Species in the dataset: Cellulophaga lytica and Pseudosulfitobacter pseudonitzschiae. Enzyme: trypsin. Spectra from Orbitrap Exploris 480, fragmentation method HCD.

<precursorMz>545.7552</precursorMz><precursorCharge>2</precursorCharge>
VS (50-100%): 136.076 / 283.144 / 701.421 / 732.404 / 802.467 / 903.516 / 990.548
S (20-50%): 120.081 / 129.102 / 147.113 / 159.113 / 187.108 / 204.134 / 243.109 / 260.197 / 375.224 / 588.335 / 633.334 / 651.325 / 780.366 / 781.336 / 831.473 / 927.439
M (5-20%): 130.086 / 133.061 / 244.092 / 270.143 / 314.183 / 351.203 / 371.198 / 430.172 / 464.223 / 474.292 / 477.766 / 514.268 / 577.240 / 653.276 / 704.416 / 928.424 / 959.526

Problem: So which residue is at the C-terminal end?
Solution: Lysine (K)

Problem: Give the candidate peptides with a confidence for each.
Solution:
  YFEHYFGK, 99%

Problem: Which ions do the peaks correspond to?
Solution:
120.081: F immonium
129.102: y1-H2O
130.086: y1-NH3
136.076: Y immonium
147.113: y1
187.108: y2-NH3
204.134: y2
283.144: a2
351.203: y3
430.172: int EHY
464.223: y7^2
514.268: y4
577.240: b4
651.325: y5
780.366: y6
927.439: y7

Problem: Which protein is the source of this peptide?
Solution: long-chain-fatty-acyl-CoA reductase (Celly_2989, F0RCS4, Cellulophaga lytica), residues 173 to 180.